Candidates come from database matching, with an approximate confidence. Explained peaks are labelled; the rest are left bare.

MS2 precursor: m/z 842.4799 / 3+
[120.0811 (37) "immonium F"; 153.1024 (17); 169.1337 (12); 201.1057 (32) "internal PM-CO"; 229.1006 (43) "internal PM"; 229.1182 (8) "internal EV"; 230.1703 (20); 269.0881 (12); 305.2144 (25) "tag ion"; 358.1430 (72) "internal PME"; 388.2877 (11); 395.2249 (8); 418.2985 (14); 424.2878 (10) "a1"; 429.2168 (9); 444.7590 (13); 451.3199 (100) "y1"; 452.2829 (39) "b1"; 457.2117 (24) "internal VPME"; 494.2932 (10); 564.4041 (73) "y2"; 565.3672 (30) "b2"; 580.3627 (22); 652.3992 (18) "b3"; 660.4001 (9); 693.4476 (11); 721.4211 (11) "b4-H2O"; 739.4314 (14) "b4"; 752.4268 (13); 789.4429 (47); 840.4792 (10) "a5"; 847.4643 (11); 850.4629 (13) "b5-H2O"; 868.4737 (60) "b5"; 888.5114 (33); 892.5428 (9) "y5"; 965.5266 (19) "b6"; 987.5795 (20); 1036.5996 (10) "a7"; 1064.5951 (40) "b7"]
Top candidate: (tmtpro)-FISSEPVPMEVIDNVIK(tmtpro)
ID confidence: very high
PTMs: a TMTpro tag on the N-terminus and a TMTpro tag on K17; Elemental formula: C103[13C]14H191N21[15N]4O33S; Mass error: +2.8 ppm; Intensity explained: 71%; From protein: Iodotyrosine deiodinase 1 (Iyd, Q5BK17); Residues: 101-117; Species: Rattus norvegicus; Observed mass: 2524.418 Da; Stretches of unproven order: P8-I12, D13-V15

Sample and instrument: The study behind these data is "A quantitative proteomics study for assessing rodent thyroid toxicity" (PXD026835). Organism: Rattus norvegicus. Sample conditions: strain: Wistar (RjHan:WI), male; material: liver; fraction: 1. The digestion used trypsin. MS instrument: Q Exactive HF | fragmentation: HCD.